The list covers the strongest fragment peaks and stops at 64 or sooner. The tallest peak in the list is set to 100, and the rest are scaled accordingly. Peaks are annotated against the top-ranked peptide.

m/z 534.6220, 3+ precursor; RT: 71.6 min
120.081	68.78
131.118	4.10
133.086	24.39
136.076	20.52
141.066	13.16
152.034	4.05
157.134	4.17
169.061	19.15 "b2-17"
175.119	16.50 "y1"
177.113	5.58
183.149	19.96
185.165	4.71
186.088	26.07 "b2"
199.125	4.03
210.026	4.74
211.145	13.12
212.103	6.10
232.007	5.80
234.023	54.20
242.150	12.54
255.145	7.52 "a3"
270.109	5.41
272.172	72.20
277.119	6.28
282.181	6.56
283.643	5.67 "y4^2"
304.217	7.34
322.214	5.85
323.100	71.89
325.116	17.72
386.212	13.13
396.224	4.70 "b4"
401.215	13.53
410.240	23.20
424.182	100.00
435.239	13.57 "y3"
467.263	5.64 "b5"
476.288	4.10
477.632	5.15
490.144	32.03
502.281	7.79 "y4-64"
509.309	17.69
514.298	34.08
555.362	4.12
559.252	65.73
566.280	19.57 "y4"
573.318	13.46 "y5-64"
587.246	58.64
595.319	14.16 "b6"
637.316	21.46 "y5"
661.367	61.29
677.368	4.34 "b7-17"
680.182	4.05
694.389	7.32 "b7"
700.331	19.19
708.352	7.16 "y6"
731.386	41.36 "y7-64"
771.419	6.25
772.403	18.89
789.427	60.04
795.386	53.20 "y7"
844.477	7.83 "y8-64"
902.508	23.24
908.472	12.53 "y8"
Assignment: ANPLAQVLSAAMM[+15.9949]LR (95%)
PTMs: oxidation on M13
Precursor error: +0.8 ppm
Explained intensity: 23%
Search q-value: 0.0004
Protein match: 3-isopropylmalate dehydrogenase (leuB, P73960)
Protein positions: 295-309
Species: Synechocystis sp.
Neutral mass: 1600.844 Da
Residues the ladder does not order: A1-N2, P3-L4, M13-L14

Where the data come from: The sample originates from Synechocystis sp. PCC 6803 substr. GT-I. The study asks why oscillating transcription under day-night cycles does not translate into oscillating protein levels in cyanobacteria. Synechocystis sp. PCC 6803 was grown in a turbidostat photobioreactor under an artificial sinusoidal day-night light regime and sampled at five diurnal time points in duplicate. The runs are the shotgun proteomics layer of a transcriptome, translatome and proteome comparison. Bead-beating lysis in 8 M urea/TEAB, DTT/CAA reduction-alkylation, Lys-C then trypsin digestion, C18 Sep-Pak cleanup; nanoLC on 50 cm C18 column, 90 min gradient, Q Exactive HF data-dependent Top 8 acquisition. Conditions of this sample: strain: PCC 6803 substrain GT-I; material: cells; medium: BG-11; setting: turbidostat photobioreactor, artificial day-night light regime, 7% CO2. The digesting enzyme was trypsin. Instrument and fragmentation method: Q Exactive HF, HCD.